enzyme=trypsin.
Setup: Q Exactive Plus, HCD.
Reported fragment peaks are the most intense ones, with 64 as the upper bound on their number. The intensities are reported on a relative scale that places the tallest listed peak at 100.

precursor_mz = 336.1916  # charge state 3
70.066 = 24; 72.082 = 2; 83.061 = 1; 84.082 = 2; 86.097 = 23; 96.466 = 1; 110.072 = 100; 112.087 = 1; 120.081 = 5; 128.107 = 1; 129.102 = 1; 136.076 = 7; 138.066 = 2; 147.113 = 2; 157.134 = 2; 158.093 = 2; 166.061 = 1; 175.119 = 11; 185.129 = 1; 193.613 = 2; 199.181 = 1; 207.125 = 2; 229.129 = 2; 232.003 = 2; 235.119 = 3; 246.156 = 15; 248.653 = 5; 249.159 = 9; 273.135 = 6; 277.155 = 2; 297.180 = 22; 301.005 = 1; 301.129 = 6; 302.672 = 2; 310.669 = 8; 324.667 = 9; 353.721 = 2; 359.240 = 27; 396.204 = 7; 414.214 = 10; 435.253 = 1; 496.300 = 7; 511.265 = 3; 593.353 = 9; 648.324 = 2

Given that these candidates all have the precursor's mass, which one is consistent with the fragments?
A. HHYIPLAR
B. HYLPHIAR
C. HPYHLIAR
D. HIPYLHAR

(B)
Matches (b and y ions) = 7 for A, 14 for B, 7 for C and 6 for D.

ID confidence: 99%
Peak assignments:
110.072,imm H
359.240,y3
70.066,imm P
86.097,imm L/I
297.180,y5^2
246.156,y2
175.119,y1
414.214,b3
593.353,y5
249.159,internal YL-CO
324.667,b5^2
136.076,imm Y
396.204,b3-H2O
496.300,y4
301.129,b2
273.135,a2
248.653,y4^2
511.265,b4
235.119,internal PH
229.129,y2-NH3
353.721,y6^2
207.125,internal PH-CO
157.134,internal IA-CO
277.155,internal YL
648.324,b5
158.093,y1-NH3
112.087,imm R-NH3
185.129,internal IA
435.253,y7^2